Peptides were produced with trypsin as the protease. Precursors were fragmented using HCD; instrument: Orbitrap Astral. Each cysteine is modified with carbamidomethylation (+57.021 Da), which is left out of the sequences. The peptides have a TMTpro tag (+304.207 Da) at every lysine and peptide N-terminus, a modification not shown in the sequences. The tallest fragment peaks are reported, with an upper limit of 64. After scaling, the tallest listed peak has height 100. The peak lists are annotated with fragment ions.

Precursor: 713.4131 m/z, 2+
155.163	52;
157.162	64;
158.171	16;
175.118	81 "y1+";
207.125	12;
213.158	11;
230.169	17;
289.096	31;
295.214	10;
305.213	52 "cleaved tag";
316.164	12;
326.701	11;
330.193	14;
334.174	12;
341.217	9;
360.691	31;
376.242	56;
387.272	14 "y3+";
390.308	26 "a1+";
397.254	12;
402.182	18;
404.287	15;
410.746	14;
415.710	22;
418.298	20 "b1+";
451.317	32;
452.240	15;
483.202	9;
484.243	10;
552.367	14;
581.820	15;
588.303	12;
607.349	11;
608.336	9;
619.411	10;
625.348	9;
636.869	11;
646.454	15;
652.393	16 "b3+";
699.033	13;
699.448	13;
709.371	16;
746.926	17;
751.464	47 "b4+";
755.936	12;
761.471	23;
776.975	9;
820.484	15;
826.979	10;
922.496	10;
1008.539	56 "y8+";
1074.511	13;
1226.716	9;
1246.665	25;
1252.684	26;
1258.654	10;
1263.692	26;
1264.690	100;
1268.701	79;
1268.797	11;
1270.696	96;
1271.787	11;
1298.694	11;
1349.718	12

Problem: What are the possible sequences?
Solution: ISFVCQIVR [high]

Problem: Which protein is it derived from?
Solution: Dedicator of cytokinesis protein 1 (DOCK1, Q14185), residues 295 to 303.

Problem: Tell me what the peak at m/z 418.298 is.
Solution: Peak m/z 418.298 -> b1+: the first residue (I), charge 1+.

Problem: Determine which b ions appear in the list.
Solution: b1, b3 and b4.